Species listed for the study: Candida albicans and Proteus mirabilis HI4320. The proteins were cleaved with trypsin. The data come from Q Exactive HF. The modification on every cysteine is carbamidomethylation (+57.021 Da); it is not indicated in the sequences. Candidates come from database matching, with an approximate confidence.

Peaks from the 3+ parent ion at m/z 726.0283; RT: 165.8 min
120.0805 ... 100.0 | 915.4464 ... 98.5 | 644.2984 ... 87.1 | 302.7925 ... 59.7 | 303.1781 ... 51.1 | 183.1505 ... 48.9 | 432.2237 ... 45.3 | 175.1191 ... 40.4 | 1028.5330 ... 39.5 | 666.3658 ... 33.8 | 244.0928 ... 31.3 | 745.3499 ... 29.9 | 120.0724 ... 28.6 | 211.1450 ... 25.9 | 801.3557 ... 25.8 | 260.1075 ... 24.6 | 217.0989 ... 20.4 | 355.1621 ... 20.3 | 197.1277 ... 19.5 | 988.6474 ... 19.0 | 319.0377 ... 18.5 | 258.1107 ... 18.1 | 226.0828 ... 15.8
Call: NEMQQAVFSILGITPDEQR 99%
Mods: none
Precursor mass error: +0.0 ppm
Bond coverage: 9 of 18
Protein match: Aspartate--tRNA ligase (aspS, B4ETP3)
Location: 494-512
Protein's organism: Proteus mirabilis
Neutral mass: 2175.063 Da
Residues the ladder does not order: N1-E2, M3-V7, F8-I10, G12-I13, P15-D16
Peak annotations: 120.0805 = Imm-F, 175.1191 = y1, 226.0828 = b2-H2O, 244.0928 = b2, 258.1107 = internal EQ, 260.1075 = internal MQ, 303.1781 = y2, 432.2237 = y3, 644.2984 = y5, 745.3499 = y6, 801.3557 = b7, 915.4464 = y8, 1028.5330 = y9